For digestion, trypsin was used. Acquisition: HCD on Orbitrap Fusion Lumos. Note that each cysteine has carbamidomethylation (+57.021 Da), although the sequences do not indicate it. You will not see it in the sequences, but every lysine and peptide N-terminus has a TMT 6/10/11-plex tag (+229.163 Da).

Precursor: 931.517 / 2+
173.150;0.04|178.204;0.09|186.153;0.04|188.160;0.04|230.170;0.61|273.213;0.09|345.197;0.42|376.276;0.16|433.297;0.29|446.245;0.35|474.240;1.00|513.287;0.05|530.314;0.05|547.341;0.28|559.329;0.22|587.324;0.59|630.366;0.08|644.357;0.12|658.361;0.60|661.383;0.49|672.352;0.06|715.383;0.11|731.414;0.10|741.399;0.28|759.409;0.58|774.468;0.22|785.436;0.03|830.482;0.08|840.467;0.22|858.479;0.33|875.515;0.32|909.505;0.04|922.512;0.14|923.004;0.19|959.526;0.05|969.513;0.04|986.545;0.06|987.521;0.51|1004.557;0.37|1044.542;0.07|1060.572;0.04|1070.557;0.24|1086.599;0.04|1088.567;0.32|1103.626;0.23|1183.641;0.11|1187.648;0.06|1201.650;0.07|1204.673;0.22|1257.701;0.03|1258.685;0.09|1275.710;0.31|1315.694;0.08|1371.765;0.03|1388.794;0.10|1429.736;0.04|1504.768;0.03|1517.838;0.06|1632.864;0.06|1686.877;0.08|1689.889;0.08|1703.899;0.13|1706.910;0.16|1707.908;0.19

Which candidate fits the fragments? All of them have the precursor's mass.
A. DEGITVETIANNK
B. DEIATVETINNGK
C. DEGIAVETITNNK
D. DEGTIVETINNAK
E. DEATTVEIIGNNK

B.

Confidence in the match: high, 99%
Annotated peaks:
- cleaved tag, 230.170
- b1, 345.197
- y1, 376.276
- y2, 433.297
- a2, 446.245
- b2, 474.240
- y3-17, 530.314
- y3, 547.341
- a3, 559.329
- b3, 587.324
- a4, 630.366
- y4-17, 644.357
- b4, 658.361
- y4, 661.383
- a5, 731.414
- b5-18, 741.399
- b5, 759.409
- y5, 774.468
- a6, 830.482
- b6-18, 840.467
- b6, 858.479
- y6, 875.515
- precursor-18(2+), 922.512
- precursor-17(2+), 923.004
- a7, 959.526
- b7-18, 969.513
- y7-18, 986.545
- b7, 987.521
- y7, 1004.557
- a8, 1060.572
- b8-18, 1070.557
- y8-17, 1086.599
- b8, 1088.567
- y8, 1103.626
- b9-18, 1183.641
- y9-17, 1187.648
- b9, 1201.650
- y9, 1204.673
- y10-18, 1257.701
- y10-17, 1258.685
- y10, 1275.710
- b10, 1315.694
- y11-17, 1371.765
- y11, 1388.794
- b11, 1429.736
- y12, 1517.838